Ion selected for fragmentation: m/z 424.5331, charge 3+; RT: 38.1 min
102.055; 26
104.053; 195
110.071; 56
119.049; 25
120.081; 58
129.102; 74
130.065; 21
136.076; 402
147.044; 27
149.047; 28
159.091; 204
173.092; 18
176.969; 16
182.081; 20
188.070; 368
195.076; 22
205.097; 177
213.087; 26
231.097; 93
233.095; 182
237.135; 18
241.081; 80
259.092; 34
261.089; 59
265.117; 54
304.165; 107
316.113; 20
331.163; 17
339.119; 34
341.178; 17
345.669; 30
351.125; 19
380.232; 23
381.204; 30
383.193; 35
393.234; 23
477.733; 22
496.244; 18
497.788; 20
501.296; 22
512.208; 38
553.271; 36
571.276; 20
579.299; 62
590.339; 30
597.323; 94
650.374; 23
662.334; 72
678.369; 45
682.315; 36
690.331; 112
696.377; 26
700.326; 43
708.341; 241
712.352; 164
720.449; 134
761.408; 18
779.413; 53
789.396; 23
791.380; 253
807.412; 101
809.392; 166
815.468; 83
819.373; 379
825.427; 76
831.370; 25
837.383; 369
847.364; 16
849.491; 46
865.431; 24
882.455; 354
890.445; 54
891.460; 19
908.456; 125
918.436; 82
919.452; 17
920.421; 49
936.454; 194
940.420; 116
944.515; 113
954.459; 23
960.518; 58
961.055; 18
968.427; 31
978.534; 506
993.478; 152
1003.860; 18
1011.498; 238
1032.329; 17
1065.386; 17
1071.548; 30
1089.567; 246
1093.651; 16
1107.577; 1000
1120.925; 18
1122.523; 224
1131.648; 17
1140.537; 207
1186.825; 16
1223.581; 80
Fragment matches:
  205.097 y1
  304.165 y2
  597.323 y4
  712.352 y5
  825.427 y6
  882.455 y7
  1011.498 y8
  1140.537 y9
  261.089 b2
  831.370 b7
  968.427 b8
  865.431 y7-17
  993.478 y8-18
  1122.523 y9-18
  233.095 a2
  316.113 internal EEG
  393.234 internal RHV
  102.055 imm E
  104.053 imm M
  110.071 imm H
  159.091 imm W
First choice: MEEGIDRHVW
Certainty: very strong, 99%
Modifications: none; Monoisotopic mass: 1270.5765 Da; Precursor mass error: +0.8 ppm; Bond coverage: 9 of 9; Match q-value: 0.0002; From protein: Tubulin delta chain (TUBD1, Q9UJT1); Taxon: Homo sapiens

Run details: The sample derives from Homo sapiens. Sample details: strain: C8166; material: T cell line cells; treatment: HIV-1 IIIB infection; extract: HLA class I-bound peptides (W6/32 immunoprecipitation). Take into account that no protease digestion was applied to these peptides. The mass spectrometer used for acquisition was Orbitrap Fusion Lumos.